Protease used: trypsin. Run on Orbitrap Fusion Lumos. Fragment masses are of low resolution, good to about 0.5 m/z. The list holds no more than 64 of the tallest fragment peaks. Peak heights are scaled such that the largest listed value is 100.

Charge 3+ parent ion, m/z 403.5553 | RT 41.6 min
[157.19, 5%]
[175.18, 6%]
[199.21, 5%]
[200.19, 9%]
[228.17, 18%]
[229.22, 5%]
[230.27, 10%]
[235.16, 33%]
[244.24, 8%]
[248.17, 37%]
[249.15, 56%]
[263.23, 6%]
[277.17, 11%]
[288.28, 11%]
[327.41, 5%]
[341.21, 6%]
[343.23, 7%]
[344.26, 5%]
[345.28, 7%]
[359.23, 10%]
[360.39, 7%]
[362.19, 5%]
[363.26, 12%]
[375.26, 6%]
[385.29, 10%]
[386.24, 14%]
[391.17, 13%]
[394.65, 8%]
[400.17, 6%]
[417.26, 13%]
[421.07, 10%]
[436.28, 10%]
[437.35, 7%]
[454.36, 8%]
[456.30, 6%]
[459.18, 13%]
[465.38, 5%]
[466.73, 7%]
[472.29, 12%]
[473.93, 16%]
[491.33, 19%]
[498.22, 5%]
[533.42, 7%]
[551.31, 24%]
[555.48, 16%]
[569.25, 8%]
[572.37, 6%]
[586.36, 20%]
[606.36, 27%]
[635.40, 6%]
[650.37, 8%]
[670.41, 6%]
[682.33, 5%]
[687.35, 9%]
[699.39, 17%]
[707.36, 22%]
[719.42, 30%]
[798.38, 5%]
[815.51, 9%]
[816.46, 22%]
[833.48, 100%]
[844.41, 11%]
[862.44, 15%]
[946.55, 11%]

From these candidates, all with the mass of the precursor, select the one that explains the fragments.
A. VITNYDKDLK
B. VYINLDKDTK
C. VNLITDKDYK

Answer: B (VYINLDKDTK). Ion matches (b and y): 4 for A, 12 for B and 5 for C.

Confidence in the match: 99%
Fragment annotation: y2-H2O+ (230.27) | a2+ (235.16) | y2+ (248.17) | b2+ (263.23) | y3-H2O+ (345.28) | y3+ (363.26) | y7++ (417.26) | b4-H2O+ or b8-H2O++ (472.29) | y8++ (473.93) | y4+ (491.33) | y9++ (555.48) | b5-NH3+ (586.36) | y5+ (606.36) | y6+ (719.42) | y7-H2O+ (815.51) | y7-NH3+ (816.46) | y7+ (833.48) | y8+ (946.55)